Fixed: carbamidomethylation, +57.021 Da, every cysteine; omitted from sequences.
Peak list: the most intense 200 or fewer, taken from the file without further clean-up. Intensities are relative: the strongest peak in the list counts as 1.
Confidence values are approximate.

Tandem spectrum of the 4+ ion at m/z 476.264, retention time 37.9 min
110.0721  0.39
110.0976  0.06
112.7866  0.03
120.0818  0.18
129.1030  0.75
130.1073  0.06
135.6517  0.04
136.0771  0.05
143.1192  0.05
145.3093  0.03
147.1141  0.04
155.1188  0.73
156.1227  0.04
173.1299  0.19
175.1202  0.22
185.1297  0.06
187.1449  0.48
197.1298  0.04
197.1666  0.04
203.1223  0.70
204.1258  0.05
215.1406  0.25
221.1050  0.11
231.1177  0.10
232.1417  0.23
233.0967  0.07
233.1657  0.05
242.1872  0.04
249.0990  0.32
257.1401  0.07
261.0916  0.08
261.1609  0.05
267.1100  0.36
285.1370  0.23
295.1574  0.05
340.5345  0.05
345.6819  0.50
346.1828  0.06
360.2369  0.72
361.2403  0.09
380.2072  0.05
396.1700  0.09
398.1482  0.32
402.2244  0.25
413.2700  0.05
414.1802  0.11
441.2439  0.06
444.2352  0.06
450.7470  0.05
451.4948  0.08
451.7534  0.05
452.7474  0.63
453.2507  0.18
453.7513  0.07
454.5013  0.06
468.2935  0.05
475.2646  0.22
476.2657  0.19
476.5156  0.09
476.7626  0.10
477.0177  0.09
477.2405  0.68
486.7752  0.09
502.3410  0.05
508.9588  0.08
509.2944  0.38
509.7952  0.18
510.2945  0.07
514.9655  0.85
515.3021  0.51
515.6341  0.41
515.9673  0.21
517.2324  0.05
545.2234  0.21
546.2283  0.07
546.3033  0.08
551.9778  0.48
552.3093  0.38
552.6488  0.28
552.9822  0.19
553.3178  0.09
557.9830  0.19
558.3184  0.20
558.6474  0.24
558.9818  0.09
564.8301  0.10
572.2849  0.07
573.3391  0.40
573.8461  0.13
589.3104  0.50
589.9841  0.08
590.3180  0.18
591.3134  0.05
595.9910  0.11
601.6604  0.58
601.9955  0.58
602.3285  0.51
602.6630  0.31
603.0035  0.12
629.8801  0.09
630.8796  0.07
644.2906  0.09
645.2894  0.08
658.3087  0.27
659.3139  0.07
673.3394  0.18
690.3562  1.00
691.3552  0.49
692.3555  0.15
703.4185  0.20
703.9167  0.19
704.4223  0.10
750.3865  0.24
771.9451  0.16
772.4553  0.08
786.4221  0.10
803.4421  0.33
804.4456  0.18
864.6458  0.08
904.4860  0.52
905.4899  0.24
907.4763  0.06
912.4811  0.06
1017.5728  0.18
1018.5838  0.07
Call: (+42.01)-RSTGKANKITITNDKGR
Probability: 90%
Explained intensity: 33%
Backbone bonds with an ion: 9 of 16
Source protein: Heat shock 70 kDa protein 6 (HSPA6, P17066)
Location: 495-511
Protein's organism: Homo sapiens
Neutral mass: 1901.027 Da
Peak annotations:
- 690.3562: y6
- 360.2369: y3
- 452.7474: y8 2+
- 904.4860: y8
- 589.3104: y5
- 345.6819: y6 2+
- 691.3552: y6 iso1
- 573.3391: y10 2+
- 509.2944: y9 2+
- 803.4421: y7
- 402.2244: y7 2+
- 905.4899: y8 iso1
- 232.1417: y2
- 175.1202: y1
- 1017.5728: y9
- 509.7952: y9 2+ iso1
- 804.4456: y7 iso1
- 590.3180: y5 iso1
- 453.2507: y8 2+ iso1
- 692.3555: y6 iso2
- 573.8461: y10 2+ iso1
- 564.8301: y10-NH3 2+
- 786.4221: y7-NH3
- 361.2403: y3 iso1
- 510.2945: y9 2+ iso2
- 572.2849: y5-NH3
- 453.7513: y8 2+ iso2
- 1018.5838: y9 iso1
- 346.1828: y6 2+ iso1
- 444.2352: y8-NH3 2+
- 295.1574: y5 2+

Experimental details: Sample origin: Homo sapiens. Frag. method: HCD.